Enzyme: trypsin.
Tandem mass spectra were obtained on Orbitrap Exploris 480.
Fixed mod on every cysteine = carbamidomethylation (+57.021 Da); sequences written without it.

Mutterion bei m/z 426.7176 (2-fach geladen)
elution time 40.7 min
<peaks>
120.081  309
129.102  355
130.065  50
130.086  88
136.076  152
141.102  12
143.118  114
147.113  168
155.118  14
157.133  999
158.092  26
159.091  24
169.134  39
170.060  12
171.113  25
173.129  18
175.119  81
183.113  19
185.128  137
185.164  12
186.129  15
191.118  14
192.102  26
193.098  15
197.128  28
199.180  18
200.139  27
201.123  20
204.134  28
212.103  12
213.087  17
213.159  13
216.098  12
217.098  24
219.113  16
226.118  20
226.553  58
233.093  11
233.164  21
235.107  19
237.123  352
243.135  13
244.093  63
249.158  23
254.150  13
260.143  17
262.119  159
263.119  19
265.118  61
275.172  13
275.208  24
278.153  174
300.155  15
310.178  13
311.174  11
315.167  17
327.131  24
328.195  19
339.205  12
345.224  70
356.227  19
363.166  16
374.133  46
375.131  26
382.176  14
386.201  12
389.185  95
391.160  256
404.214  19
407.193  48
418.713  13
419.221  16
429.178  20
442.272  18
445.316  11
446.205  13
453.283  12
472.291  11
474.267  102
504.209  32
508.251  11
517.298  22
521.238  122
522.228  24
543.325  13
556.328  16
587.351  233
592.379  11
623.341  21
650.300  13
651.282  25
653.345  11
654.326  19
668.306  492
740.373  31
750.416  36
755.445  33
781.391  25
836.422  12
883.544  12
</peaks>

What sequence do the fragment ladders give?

The precursor at m/z 426.7176 with charge 2+ has a neutral mass of 851.421 Da.

The y series is read from the C-terminus and starts from water plus a proton (19.018):
y1 147.113: +128.095 = K
y2 278.153: +131.040 = M
y3 407.193: +129.040 = E
y4 521.238: +114.045 = N
y5 668.306: +147.068 = F
y6 781.391: +113.085 = L/I
What is left from the last y ion to MH+: 71.04 = A

So the match is AIFNEMK, and its mass works out to 851.421 Da. These steps cannot tell L from I.

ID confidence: 99%
Peaks accounted for:
120.08 → immonium F
129.10 → y1-H2O
130.09 → y1-NH3
147.11 → y1
157.13 → a2
185.13 → b2
216.10 → int. NE-CO
244.09 → int. NE
260.14 → y2-H2O
262.12 → int. FN
278.15 → y2
375.13 → int. NEM
389.19 → y3-H2O
391.16 → int. FNE
407.19 → y3
504.21 → y4-NH3
521.24 → y4
650.30 → y5-H2O
651.28 → y5-NH3
668.31 → y5
781.39 → y6